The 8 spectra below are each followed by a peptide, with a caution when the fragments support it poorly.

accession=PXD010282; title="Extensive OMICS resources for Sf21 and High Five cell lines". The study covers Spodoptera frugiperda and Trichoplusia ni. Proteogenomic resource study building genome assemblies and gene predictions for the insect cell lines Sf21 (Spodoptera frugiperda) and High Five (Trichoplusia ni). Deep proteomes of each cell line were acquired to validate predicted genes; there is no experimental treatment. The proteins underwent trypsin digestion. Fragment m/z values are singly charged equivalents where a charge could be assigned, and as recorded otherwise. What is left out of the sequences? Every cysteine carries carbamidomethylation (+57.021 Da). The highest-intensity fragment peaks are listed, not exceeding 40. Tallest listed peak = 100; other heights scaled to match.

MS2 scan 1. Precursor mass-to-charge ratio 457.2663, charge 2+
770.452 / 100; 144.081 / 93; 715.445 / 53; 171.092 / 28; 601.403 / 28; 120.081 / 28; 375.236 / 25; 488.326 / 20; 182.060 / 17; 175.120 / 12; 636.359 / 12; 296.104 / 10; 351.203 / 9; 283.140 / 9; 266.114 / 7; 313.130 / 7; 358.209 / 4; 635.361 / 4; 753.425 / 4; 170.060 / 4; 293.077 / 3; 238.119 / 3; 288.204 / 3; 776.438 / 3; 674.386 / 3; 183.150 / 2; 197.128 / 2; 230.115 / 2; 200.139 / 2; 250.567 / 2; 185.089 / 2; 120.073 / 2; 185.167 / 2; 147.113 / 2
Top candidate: not identified

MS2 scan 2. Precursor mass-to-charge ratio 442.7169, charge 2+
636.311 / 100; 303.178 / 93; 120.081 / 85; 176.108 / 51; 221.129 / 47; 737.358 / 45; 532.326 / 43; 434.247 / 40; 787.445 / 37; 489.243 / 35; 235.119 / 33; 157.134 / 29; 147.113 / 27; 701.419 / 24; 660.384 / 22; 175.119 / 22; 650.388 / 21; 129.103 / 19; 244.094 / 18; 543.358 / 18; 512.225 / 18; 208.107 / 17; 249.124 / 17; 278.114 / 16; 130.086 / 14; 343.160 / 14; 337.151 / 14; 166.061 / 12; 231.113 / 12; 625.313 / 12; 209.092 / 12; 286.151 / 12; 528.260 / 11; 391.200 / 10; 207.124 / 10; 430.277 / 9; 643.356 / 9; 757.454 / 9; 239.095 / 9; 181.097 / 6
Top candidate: FTFADQR
ID confidence: 0.90
Order not fixed by the main ion series: A4-D5
Annotated peaks:
- y5, 636.311
- y2, 303.178
- imm. F, 120.081
- a2, 221.129
- y6, 737.358
- y4, 489.243
- y1, 175.119
- DQ internal, 244.094
- b2, 249.124
- b2-H2O, 231.113
- y2-NH3, 286.151

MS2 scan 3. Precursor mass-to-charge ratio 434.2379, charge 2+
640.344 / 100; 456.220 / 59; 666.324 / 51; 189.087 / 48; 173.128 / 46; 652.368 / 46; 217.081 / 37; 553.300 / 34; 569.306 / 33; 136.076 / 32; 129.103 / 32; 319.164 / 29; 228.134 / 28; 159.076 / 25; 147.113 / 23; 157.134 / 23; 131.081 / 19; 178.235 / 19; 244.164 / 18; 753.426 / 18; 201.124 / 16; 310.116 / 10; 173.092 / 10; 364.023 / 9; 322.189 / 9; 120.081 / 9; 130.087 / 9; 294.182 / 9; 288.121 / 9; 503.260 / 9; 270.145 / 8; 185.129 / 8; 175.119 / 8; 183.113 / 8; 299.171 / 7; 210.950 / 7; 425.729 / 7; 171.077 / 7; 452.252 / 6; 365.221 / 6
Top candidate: not identified

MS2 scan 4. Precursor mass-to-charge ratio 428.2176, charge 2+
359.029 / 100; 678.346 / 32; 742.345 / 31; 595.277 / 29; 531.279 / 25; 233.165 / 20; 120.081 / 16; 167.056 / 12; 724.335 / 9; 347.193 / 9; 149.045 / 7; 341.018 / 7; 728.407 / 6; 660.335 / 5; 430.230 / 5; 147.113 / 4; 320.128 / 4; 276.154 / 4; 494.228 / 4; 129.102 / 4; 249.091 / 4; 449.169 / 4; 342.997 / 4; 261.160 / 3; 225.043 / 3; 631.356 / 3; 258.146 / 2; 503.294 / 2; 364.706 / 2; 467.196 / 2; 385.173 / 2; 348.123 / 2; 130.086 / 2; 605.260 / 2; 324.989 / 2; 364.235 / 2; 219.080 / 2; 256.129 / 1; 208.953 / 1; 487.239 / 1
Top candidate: IFTM(+15.99)AEK
ID confidence: 0.98
Order not fixed by the main ion series: none
Annotated peaks:
- y6-CH4SO, 678.346
- y6, 742.345
- y5, 595.277
- y5-CH4SO, 531.279
- a2, 233.165
- imm. F, 120.081
- y6-H2O, 724.335
- y3, 347.193
- y4-CH4SO, 430.230
- y1, 147.113
- TM(+15.99)A internal, 320.128
- y2, 276.154
- y4, 494.228
- y1-H2O, 129.102
- TM(+15.99)AE internal, 449.169
- b2, 261.160
- y2-H2O, 258.146
- FTM(+15.99)A internal, 467.196
- M(+15.99)AE internal, 348.123
- y1-NH3, 130.086

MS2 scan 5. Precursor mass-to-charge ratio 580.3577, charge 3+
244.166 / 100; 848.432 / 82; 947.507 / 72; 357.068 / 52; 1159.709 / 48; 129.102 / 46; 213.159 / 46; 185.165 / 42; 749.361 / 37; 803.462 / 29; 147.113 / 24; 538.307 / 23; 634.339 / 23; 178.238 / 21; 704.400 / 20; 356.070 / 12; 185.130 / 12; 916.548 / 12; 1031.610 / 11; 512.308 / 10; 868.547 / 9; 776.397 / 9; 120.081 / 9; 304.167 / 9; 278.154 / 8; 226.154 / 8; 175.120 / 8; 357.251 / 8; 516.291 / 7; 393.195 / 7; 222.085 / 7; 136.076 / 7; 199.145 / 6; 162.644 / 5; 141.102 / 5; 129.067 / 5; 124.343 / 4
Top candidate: no reliable match

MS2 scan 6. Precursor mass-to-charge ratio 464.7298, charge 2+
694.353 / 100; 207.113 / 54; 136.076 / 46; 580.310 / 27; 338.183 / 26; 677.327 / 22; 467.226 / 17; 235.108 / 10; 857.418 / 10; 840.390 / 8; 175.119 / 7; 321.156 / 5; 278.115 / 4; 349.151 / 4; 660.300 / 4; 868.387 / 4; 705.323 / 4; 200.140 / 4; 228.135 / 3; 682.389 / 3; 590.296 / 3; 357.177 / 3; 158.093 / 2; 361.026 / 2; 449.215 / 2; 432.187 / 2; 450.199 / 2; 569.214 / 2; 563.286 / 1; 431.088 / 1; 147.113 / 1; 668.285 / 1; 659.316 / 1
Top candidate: AYNLEYR
ID confidence: 0.98
Protein match: Purine nucleoside phosphorylase (LOC113496055, A0A7E5VS26) | Order not fixed by the main ion series: none
Annotated peaks:
- y5, 694.353
- a2, 207.113
- imm. Y, 136.076
- y4, 580.310
- y2, 338.183
- y5-NH3, 677.327
- y3, 467.226
- b2, 235.108
- y6, 857.418
- y6-NH3, 840.390
- y1, 175.119
- a3, 321.156
- YN internal, 278.115
- b3, 349.151
- NL-CO internal, 200.140
- NL internal, 228.135
- NLE internal, 357.177
- y1-NH3, 158.093
- y3-H2O, 449.215
- y3-NH3, 450.199
- y4-NH3, 563.286

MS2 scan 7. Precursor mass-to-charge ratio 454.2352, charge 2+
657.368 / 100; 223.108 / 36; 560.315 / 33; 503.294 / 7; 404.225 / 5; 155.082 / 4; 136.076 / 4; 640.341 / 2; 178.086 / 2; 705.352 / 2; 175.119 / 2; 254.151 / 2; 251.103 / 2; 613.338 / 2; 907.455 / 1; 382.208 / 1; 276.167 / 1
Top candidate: SYPGVQTR
ID confidence: 0.98
Protein match: Isocitrate dehydrogenase [NAD] subunit gamma, mitochondrial-like (LOC113502727, A0A7E5WHI0) | Order not fixed by the main ion series: S1-Y2
Annotated peaks:
- y6, 657.368
- a2, 223.108
- y5, 560.315
- y4, 503.294
- y3, 404.225
- PG internal, 155.082
- imm. Y, 136.076
- y6-NH3, 640.341
- y1, 175.119
- PGV internal, 254.151
- b2, 251.103
- PGVQ internal, 382.208
- y2, 276.167

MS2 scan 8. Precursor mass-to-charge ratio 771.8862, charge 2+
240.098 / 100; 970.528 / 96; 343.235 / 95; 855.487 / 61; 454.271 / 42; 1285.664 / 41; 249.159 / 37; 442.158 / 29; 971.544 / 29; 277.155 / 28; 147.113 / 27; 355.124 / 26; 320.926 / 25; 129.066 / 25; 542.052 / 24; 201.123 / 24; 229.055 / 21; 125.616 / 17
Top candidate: EQDSIDGDVIQPVK
ID confidence: 0.90
Protein match: Uncharacterized protein LOC113500869 isoform X1 (LOC113500869, A0A7E5WAA9) | Order not fixed by the main ion series: E1-Q2, D3-I5, G7-Q11, P12-V13
Annotated peaks:
- b2-H2O, 240.098
- y9, 970.528
- y3, 343.235
- y8, 855.487
- y4-NH3, 454.271
- y12, 1285.664
- b4-H2O, 442.158
- y1, 147.113
- b3-H2O, 355.124
- SI internal, 201.123